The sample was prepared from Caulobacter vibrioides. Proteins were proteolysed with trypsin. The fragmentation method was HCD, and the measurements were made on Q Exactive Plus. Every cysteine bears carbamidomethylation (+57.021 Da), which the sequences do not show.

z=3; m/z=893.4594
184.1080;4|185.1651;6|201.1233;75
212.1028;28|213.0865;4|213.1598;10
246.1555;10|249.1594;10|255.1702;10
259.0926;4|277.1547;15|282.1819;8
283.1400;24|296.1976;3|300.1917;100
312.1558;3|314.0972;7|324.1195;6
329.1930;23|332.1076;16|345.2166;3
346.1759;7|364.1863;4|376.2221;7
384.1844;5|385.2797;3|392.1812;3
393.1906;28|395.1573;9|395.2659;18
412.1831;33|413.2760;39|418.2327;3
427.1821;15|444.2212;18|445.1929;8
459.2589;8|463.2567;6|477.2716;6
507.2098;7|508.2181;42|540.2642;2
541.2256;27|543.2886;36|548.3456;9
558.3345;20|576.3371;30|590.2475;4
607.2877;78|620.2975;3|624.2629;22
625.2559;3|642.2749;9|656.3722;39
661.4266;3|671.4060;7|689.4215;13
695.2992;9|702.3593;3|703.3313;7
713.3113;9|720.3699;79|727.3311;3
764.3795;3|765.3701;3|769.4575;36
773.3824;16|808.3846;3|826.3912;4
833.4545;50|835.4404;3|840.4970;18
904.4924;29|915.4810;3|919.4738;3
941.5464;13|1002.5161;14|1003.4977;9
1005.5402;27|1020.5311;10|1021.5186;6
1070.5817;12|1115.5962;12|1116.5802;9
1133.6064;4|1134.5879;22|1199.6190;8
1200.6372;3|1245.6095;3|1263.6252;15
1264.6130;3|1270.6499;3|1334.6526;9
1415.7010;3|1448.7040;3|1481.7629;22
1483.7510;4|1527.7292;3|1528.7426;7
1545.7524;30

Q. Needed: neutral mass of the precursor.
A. Evaluating 3 × (m/z − 1.00728) gives 2677.356 Da.

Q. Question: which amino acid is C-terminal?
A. Arginine [R].

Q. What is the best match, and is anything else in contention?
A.
- SLVLYIDDTLPNAEETALLVDM[Oxidation]AR 99%

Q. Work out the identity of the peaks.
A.
b3 300.1917
y6 720.3699
y5 607.2877
b2 201.1233
y7 833.4545
y4 508.2181
b4 413.2760
y6-CH4SO 656.3722
y7-CH4SO 769.4575
y5-CH4SO 543.2886
internal PNAE 412.1831
b5 576.3371
y14 1545.7524
y8 904.4924
internal PN 212.1028
y3 393.1906
internal PNAEE 541.2256
y9 1005.5402
internal PNA 283.1400
y3-CH4SO 329.1930
y14-CH4SO 1481.7629
y10 1134.5879
y4-CH4SO 444.2212
b4-H2O 395.2659
y8-CH4SO 840.4970
y14(2+) 773.3824
internal DDT 332.1076
y11 1263.6252
internal LY 277.1547
b9-H2O 1002.5161
b6 689.4215
y9-CH4SO 941.5464
y10-CH4SO 1070.5817
b10-H2O 1115.5962
internal LV 213.1598
b9 1020.5311
internal LY-CO 249.1594
y2 246.1555
a5 548.3456
internal PNAEET 642.2749
y10-H2O 1116.5802
y12 1334.6526
internal IDDT 445.1929
y11-CH4SO 1199.6190
b3-H2O 282.1819
internal DDT-H2O 314.0972
internal VLY 376.2221
internal YIDD 507.2098
y14-NH3 1528.7426
b6-H2O 671.4060
internal LV-CO 185.1651
internal PN-CO 184.1080
b10 1133.6064
internal EE 259.0926
y11-H2O 1245.6095
a6 661.4266
y14-H2O(2+) 764.3795
a4 385.2797
internal YID 392.1812
y13 1448.7040
y6-H2O 702.3593
b8 919.4738

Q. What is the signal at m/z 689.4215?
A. The peak at m/z 689.4215 comes from b6, that is, the first 6 residues (SLVLYI), charge 1+.

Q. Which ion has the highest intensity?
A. The signal at m/z 300.1917 corresponds to b3, namely the first 3 residues (SLV), charge 1+.

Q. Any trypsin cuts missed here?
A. Count: 0.